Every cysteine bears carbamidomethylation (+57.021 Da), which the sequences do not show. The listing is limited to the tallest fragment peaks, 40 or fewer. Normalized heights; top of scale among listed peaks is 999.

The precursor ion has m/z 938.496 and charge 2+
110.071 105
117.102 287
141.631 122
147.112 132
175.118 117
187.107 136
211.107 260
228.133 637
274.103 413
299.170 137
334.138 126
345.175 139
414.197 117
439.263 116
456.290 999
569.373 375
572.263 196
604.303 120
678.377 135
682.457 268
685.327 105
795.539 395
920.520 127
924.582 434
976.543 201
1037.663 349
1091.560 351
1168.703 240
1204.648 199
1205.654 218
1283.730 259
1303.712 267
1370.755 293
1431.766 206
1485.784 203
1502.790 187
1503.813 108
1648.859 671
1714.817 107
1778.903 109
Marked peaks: 175.118 y1+ +R | 456.290 y4+ +PAI | 569.373 y5+ +L | 682.457 y6+ +L | 795.539 y7+ +L | 924.582 y8+ +E | 1037.663 y9+ +L | 1168.703 y10+ +M | 1283.730 y11+ +D | 1370.755 y12+ +S | 1485.784 y13+ +D | 1648.859 y14+ +Y | 228.133 b2+ +VQ | 439.263 y4-NH3+ | 211.107 b2-NH3+
Proposed peptides:
1. VQYDSDMLELLLPAIR - high, 99%
Modifications: none
Elemental formula: C84H138N20O26S
Monoisotopic mass: 1874.9812 Da
Protein match: Aminopeptidase (LOC116307796, A0A6P8J852)
Residues: 588-603
Precursor neutral mass: 1874.977 Da
Residues whose order the peaks leave open: V1-Q2, P13-I15

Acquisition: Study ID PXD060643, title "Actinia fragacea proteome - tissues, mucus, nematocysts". The sample derives from Actinia fragacea. Recorded for this sample: extract: SDT buffer protein extract, trypsin digest. Proteolysis: trypsin. The data come from Q Exactive HF.